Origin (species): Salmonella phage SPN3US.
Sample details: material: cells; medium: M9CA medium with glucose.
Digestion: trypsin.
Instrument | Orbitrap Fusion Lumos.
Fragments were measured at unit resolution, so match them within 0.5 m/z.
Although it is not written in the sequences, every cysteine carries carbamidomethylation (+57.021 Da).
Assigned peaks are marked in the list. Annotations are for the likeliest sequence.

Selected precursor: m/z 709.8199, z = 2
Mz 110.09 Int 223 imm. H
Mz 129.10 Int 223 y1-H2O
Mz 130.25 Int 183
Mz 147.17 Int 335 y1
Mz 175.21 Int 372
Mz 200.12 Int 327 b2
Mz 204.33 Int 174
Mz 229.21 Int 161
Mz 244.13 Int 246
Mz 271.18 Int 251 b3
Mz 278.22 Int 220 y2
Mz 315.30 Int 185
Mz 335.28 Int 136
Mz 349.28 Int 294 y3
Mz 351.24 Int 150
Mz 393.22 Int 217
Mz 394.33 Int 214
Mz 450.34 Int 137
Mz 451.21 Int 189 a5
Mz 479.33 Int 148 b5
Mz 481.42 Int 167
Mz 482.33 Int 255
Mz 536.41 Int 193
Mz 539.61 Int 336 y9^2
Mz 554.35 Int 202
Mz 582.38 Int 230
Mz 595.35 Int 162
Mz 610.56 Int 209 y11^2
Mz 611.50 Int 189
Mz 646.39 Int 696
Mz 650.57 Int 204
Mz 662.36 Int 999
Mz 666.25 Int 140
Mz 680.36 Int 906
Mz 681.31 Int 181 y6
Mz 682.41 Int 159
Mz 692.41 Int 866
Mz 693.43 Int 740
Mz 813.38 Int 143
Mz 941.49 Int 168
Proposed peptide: AQAAHQMATCAMK
ID confidence: 99%
Elemental formula: C56H95N19O18S3; Monoisotopic mass: 1417.6265 Da; Share of listed intensity explained: 25%; Bonds covered: 8 of 12; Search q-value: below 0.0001; Observed mass: 1417.625 Da; Order not fixed by the main ion series: A1-Q2, Q6-M7, A8-C10